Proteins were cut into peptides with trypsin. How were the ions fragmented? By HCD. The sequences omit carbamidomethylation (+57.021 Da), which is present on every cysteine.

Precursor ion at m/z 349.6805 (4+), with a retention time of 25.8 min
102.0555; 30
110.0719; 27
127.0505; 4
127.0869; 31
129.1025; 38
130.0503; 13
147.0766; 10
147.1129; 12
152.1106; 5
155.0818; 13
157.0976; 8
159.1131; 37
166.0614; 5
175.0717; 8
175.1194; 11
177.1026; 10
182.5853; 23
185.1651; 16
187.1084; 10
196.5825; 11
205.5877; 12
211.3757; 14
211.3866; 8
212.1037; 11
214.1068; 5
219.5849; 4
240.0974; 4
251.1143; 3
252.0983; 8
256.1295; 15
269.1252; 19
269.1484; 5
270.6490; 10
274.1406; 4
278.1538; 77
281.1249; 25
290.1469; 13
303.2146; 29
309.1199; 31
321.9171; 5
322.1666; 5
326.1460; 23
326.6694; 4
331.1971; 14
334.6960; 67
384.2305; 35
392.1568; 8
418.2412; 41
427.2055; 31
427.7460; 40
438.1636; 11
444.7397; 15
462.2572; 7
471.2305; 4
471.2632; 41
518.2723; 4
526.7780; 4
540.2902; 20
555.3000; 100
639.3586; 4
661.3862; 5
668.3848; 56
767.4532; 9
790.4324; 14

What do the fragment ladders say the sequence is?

The precursor ion (m/z 349.6805, charge 4+) has a neutral mass of 1394.693 Da.

Take water plus a proton (19.018) as the start and read the y series from the C-terminus:
y1 147.1129: +128.0951 = K
y2 303.2146: +156.1017 = R
y3 418.2412: +115.0266 = D
y4 555.3000: +137.0588 = H
y5 668.3848: +113.0848 = L/I
y6 767.4532: +99.0684 = V
Intact peptide (MH+) less the final y ion: 628.25 = an unread stretch

b fragments, read from the N-terminus, starting with one proton (1.007):
b2 155.0818: +154.0745 = a gap that may be G + P (this step gives no order)
b3 269.1252: +114.0434 = N
b4 326.1460: +57.0208 = G

Given the precursor mass, the b ion at 326.1460 and the y ion at 767.4532 break bonds that are 303.11 apart: an unread stretch

Result: (154.0745 Da)NG(303.11 Da)VLHDRK, incomplete where a mass is shown. Each L may be isoleucine.

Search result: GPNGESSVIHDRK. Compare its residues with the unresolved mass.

154.0745: GP, 154.074 by calculation
303.11: ESS, 303.107 by calculation
Total: 1394.690 Da calculated, 1394.693 Da from the precursor.

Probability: 99%
Explained peaks: y4 at 555.3000, y4^2 at 278.1538, y5^2 at 334.6960, y5 at 668.3848, y8^2 at 471.2632, y3 at 418.2412, y7^2 at 427.7460, y1-18 at 129.1025, internal SV-28 at 159.1131, y6^2 at 384.2305, b4-17 at 309.1199, a2 at 127.0869, immonium E at 102.0555, y2 at 303.2146, immonium H at 110.0719, b4 at 326.1460, b3 at 269.1252, internal SSV-18 at 256.1295, b2 at 155.0818, y1 at 147.1129, internal PN at 212.1037, b5-17 at 438.1636, internal SS-28 at 147.0766, internal SV at 187.1084, y6 at 767.4532, b3-17 at 252.0983, internal SS at 175.0717, y8-18^2 at 462.2572, y4-18^2 at 269.1484, y2^2 at 152.1106, y9-18^2 at 526.7780, internal SSV at 274.1406, b3-18 at 251.1143